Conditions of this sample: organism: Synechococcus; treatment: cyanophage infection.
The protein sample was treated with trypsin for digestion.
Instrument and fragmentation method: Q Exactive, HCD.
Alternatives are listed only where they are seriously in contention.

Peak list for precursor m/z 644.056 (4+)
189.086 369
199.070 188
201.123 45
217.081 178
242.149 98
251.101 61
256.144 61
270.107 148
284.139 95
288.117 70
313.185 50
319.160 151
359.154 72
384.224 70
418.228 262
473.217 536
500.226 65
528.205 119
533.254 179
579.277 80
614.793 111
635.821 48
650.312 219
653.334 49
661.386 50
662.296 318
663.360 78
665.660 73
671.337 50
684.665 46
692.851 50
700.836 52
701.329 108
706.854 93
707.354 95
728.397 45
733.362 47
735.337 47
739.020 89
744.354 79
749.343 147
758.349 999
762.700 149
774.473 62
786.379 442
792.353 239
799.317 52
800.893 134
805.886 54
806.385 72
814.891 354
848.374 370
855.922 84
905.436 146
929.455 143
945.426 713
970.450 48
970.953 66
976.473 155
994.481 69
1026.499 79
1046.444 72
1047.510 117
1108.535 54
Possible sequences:
  DTAAYGHFGRPDLNLPWEDVGDK (prob. 99%)
Molecular formula: C115H165N31O37
Theoretical neutral mass: 2572.1983 Da
Cleavages seen: 16 of 22
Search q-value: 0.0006
Observed mass: 2572.195 Da
Order not fixed by the main ion series: D1-T2, G9-P11, D12-L13, G21-K23
Peak annotations: a2 = 189.086 | b2-H2O = 199.070 | b2 = 217.081 | internal-PW-CO = 256.144 | b3-H2O = 270.107 | internal-PW = 284.139 | b3 = 288.117 | y3 = 319.160 | b4 = 359.154 | y4 = 418.228 | y8^2 = 473.217 | internal-PWED = 528.205 | y5 = 533.254 | y6 = 662.296 | y17^3 = 665.660 | y18^3 = 684.665 | y12^2 = 700.836 | b13^2 = 701.329 | y19^3 = 739.020 | b14-H2O^2 = 749.343 | b14^2 = 758.349 | y20^3 = 762.700 | y21^3 = 786.379 | b15-H2O^2 = 805.886 | b15-NH3^2 = 806.385 | b15^2 = 814.891 | y7 = 848.374 | y15^2 = 855.922 | y16^2 = 929.455 | y8 = 945.426 | y18^2 = 1026.499